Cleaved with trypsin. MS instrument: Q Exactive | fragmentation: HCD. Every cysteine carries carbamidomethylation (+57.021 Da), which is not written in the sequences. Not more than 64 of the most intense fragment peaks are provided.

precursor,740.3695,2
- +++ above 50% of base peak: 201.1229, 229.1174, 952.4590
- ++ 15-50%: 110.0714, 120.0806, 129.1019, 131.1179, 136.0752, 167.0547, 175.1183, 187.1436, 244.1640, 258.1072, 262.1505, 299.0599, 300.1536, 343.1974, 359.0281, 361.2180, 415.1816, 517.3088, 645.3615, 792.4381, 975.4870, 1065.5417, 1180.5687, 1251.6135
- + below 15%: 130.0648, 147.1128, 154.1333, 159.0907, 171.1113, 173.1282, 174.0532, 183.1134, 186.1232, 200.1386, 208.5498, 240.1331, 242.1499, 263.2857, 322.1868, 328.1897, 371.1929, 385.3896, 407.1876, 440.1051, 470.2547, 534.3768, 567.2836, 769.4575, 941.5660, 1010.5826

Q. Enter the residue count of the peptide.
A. The peptide has 13 residues.

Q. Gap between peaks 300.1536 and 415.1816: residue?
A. Peak-to-peak difference 115.0280; matches aspartate (D), residue mass 115.0269.

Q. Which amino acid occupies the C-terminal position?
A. R, arginine.

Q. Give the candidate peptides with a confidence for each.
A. DLADLCFQGVVSR (99%)

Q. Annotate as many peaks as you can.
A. 120.0806 -> Imm-F | 175.1183 -> y1 | 201.1229 -> a2 | 229.1174 -> b2 | 262.1505 -> y2 | 300.1536 -> b3 | 343.1974 -> internal GVVS | 361.2180 -> y3 | 415.1816 -> b4 | 517.3088 -> y5 | 645.3615 -> y6 | 792.4381 -> y7 | 952.4590 -> y8 | 1065.5417 -> y9 | 1180.5687 -> y10 | 1251.6135 -> y11

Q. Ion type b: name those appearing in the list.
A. b2, b3 and b4.